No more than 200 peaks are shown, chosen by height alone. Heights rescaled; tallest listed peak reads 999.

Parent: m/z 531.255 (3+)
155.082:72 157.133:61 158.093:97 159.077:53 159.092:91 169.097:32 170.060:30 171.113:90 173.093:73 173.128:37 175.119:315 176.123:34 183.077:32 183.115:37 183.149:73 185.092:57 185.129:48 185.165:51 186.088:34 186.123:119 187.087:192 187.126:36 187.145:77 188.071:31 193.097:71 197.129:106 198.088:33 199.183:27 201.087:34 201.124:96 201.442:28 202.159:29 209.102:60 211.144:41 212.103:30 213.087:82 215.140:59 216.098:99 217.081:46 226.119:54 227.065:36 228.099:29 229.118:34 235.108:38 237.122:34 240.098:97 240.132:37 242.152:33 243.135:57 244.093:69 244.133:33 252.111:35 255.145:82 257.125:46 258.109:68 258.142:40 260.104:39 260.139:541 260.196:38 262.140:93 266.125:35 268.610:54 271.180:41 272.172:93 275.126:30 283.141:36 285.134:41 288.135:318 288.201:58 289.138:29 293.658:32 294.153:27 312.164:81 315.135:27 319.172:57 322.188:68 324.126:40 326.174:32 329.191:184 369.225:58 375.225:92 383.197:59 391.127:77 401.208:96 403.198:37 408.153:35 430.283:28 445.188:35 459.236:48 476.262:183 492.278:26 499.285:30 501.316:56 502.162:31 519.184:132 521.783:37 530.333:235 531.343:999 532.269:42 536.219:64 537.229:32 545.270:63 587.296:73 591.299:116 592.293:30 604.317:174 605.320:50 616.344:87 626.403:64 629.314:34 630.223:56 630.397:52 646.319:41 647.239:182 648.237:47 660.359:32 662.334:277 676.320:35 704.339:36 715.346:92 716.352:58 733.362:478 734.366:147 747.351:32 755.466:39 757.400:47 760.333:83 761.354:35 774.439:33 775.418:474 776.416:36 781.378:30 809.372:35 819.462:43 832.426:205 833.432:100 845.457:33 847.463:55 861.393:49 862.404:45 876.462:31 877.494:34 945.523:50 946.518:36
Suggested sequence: M[Oxidation]DQQQLVEQFGPR (confidence 99%)
PTMs: oxidation on M1
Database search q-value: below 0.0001
Organism: Cupriavidus metallidurans
Precursor neutral mass: 1590.743 Da
Annotated peaks:
* 158.09 = y1-NH3
* 175.12 = y1
* 176.12 = y1 M+1
* 255.15 = y2-NH3
* 272.17 = y2
* 294.15 = y5-NH3^2
* 312.16 = y3-NH3
* 329.19 = y3
* 391.13 = b3
* 459.24 = y4-NH3
* 476.26 = y4
* 502.16 = b4-NH3
* 519.18 = b4
* 587.30 = y5-NH3
* 604.32 = y5
* 605.32 = y5 M+1
* 630.22 = b5-NH3
* 647.24 = b5
* 648.24 = b5 M+1
* 715.35 = y6-H2O
* 716.35 = y6-H2O M+1
* 733.36 = y6
* 734.37 = y6 M+1
* 760.33 = b6
* 832.43 = y7
* 833.43 = y7 M+1
* 945.52 = y8
Likely interfering peptide: TWLASEIDK (2+, m/z 531.78): y2 262.14, b2 288.14, y3 375.23, y5 591.30, y6 662.33, y7 775.42

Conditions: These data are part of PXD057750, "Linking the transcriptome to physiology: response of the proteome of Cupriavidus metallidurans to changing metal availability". Sampled organism(s): Cupriavidus metallidurans CH34. Sample details: medium: Tris-buffered mineral salt medium with sodium gluconate. Proteins were proteolysed with trypsin. Note that the data were acquired on Orbitrap Exploris 480 with HCD fragmentation.